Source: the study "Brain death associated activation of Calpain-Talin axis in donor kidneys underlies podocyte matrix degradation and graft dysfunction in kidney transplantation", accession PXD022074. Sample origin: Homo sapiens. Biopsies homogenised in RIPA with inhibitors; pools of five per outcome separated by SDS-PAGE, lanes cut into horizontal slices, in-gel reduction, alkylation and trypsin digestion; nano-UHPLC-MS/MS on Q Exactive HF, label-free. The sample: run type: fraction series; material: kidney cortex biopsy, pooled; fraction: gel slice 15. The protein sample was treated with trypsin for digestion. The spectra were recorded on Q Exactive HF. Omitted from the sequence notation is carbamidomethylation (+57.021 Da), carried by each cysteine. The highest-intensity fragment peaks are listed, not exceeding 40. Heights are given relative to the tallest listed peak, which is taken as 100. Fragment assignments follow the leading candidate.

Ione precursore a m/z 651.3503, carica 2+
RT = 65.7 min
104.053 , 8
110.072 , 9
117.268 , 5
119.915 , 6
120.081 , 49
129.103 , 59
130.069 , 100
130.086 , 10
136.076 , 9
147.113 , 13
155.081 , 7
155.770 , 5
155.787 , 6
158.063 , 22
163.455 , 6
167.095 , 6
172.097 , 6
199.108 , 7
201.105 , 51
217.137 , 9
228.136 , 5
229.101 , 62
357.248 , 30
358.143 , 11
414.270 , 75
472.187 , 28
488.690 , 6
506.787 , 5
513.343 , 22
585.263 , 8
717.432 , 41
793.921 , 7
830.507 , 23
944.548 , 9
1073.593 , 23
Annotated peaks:
147.11	y1
357.25	y3
414.27	y4
513.34	y5
717.43	y7
830.51	y8
944.55	y9
1073.59	y10
158.06	b1
229.10	b2
358.14	b3
472.19	b4
585.26	b5
129.10	y1-H2O
130.09	y1-NH3
130.07	a1
201.11	a2
155.08	internal GP
228.14	internal NL
104.05	immonium M
120.08	immonium F
Best match: [Delta:H(2)C(2)]-MAENLGFVGPLK [85%]
Modified residues: an acetaldehyde adduct on the N-terminus
Precursor error: +0.8 ppm
Explained intensity: 88%
Bonds covered: 9 of 11
Taxon: Homo sapiens
Neutral mass: 1300.686 Da
Order not fixed by the main ion series: G6-F7, P10-L11